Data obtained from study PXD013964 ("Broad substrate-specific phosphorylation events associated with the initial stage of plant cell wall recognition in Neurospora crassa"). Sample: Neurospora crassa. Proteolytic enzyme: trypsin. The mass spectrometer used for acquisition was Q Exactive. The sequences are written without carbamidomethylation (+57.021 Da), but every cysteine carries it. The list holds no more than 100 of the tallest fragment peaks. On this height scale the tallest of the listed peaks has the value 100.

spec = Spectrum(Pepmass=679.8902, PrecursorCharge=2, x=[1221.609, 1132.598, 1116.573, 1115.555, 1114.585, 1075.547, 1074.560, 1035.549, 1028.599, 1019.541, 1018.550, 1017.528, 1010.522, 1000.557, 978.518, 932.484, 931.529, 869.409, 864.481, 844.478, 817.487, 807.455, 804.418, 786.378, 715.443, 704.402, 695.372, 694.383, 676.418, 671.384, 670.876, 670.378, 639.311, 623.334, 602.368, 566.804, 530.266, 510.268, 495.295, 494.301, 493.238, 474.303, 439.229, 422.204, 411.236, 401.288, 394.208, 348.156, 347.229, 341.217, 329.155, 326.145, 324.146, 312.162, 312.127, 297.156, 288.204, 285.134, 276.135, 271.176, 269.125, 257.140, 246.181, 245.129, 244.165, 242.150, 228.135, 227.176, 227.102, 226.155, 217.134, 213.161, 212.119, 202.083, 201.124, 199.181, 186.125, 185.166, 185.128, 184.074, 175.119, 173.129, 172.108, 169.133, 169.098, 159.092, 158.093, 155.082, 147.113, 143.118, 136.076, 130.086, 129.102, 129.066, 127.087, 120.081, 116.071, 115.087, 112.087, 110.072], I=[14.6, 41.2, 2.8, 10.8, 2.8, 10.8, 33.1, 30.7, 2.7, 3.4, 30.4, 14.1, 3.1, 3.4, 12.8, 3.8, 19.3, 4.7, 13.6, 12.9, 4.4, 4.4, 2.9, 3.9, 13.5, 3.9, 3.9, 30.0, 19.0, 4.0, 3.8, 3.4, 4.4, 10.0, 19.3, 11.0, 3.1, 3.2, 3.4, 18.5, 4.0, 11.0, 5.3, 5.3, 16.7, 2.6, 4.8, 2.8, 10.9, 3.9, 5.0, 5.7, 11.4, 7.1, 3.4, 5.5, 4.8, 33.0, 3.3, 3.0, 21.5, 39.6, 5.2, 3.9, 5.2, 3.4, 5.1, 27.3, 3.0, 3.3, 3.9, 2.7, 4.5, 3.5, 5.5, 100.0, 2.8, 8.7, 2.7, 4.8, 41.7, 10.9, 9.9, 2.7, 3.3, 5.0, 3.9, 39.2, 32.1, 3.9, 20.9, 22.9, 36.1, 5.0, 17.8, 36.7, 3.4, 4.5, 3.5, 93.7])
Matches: {"ILPGNGLAEFTVK": "99%"}
Precursor mass error: +3.9 ppm | Bonds covered: 11 of 12 | From protein: DNA-directed RNA polymerase subunit (NCU02661, Q7SH68) | Location: 58-70 | Observed mass: 1357.766 Da | Order taken from the database: none
Ion assignments:
mz,ion
147.11,y1
246.18,y2
347.23,y3
494.30,y4
623.33,y5
694.38,y6
807.46,y7
864.48,y8
978.52,y9
1035.55,y10
1132.60,y11
566.80,y11^2
227.18,b2
495.30,b5
129.10,y1-18
130.09,y1-17
1017.53,y10-18
1114.59,y11-18
199.18,a2
670.88,prec-18^2
671.38,prec-17^2
242.15,internal GLA
269.13,internal PGN
326.15,internal PGNG
348.16,internal AEF
439.23,internal PGNGL
510.27,internal PGNGLA
120.08,imm F